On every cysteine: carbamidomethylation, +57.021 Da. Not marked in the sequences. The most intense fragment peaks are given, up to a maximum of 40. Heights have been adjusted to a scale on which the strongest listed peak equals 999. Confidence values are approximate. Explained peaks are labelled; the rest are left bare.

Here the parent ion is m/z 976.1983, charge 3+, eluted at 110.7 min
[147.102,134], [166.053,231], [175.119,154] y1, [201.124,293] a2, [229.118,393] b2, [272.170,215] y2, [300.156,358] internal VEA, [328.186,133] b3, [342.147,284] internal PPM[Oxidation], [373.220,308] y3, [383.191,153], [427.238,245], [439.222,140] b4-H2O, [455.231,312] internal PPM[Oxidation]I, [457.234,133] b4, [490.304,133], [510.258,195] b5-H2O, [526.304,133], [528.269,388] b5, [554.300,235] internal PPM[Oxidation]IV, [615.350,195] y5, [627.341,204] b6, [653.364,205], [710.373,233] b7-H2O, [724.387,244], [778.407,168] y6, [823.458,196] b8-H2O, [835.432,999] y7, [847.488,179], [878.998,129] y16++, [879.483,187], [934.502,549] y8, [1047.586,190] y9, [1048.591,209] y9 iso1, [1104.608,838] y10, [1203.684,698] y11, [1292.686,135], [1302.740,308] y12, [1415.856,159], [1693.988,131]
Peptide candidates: {"EVVEAVTIIDTPPM[Oxidation]IVVGLVGYIETPR": "98%"}
Modified residues: oxidation on M14
Theoretical neutral mass: 2925.5773 Da
Intensity explained: 79%
Species: Madurella mycetomatis
Residues whose order the peaks leave open: E1-V2, T7-T11, P12-I15, I23-E24

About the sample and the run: Taxonomy: Madurella mycetomatis. Conditions of this sample: strain: MM55; material: mycelia; treatment: iron limitation; time: 7 days; medium: iron-deplete yeast nitrogen base with glucose and glutamine, pH 6.5; extract: SDS lysate, FASP tryptic digest. Protein cleavage by trypsin. Which instrument and fragmentation? Q Exactive and HCD.